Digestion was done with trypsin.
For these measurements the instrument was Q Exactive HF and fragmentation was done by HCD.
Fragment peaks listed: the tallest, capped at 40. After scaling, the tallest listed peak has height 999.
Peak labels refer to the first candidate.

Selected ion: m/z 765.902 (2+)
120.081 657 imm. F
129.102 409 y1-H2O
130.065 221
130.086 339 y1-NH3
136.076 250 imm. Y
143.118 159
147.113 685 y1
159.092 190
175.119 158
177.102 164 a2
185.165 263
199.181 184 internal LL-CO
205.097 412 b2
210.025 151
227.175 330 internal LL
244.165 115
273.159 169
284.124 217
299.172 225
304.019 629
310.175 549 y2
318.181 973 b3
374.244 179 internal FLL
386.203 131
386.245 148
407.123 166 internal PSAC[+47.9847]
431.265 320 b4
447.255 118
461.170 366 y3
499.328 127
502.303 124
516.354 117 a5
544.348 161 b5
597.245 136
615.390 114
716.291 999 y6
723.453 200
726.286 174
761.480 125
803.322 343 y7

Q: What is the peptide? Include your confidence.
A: GFLLLLASPSAC[+47.9847]YK (confidence 0.90)

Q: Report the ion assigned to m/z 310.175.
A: The identity of the m/z 310.175 peak is y2: the last 2 residues (YK), charge 1+.

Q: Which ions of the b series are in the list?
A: b2, b3, b4 and b5.